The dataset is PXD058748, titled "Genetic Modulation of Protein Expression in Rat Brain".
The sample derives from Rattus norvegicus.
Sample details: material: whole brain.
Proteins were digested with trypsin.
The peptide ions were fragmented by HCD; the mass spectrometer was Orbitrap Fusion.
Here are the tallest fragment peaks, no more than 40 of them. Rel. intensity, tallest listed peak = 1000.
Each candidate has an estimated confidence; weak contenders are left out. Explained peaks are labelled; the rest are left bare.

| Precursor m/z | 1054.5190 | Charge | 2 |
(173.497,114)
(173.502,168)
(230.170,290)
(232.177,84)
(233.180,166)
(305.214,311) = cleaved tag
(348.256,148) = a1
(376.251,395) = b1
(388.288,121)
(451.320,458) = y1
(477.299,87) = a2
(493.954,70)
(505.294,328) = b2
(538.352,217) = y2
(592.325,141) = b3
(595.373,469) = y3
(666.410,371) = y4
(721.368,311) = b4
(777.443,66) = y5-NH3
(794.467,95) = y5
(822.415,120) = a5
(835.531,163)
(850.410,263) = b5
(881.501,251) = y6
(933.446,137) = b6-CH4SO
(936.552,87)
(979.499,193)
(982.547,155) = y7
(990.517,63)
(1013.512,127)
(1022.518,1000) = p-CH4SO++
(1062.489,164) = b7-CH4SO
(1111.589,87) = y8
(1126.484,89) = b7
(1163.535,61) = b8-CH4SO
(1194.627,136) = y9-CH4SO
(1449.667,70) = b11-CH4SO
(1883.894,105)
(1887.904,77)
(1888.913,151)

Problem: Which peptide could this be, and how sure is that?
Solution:
- [TMTpro]-AESEEM[Oxidation]ETSQAGSK[TMTpro] (prob. 99%)

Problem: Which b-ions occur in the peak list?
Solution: b1, b2, b3, b4, b5 and b7.

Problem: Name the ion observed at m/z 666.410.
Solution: m/z 666.410 corresponds to y4, i.e. the last 4 residues (AGSK), charge 1+.

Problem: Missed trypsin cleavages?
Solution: Missed cleavages: none.

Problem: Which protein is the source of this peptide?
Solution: Heat shock 70 kDa protein 4 (Hspa4, O88600), residues 544 to 557.